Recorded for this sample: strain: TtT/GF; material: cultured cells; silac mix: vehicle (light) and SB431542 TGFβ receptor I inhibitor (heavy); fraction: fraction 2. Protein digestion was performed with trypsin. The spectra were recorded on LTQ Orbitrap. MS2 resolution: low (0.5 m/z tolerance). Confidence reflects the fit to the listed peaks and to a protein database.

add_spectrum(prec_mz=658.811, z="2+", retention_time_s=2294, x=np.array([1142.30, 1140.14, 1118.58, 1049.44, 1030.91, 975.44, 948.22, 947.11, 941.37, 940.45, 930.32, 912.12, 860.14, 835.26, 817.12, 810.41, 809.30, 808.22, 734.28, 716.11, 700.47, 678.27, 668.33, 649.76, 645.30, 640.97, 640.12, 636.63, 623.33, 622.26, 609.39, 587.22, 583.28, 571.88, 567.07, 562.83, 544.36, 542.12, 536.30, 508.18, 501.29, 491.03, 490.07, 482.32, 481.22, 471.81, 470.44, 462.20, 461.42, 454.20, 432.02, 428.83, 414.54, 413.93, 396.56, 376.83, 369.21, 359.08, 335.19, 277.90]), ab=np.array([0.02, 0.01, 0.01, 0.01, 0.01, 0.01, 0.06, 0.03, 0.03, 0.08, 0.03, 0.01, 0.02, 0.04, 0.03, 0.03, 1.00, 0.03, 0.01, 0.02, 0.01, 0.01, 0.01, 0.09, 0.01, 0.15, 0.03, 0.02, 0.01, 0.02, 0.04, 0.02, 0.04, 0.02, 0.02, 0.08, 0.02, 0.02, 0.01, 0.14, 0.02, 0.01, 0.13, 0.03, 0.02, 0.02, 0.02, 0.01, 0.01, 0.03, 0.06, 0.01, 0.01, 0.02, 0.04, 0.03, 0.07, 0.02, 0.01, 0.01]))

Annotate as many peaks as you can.
ion	m/z
y7	809.30
b5	508.18
b5-H2O	490.07
precursor-H2O^2+	649.76
y8	940.45
y10-H2O^2+	562.83
y3	369.21
b9	948.22
y5	583.28
b8	835.26
y4	482.32
y8 isotope	941.37
y7 isotope	810.41
b9-H2O	930.32
b8-H2O	817.12
b4-H2O	359.08
y10	1142.30
y10^2+	571.88
b5-H2O isotope	491.03

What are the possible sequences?
SSSDMPETITSR(+6)
ID confidence: near certain

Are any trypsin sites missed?
Count: 0.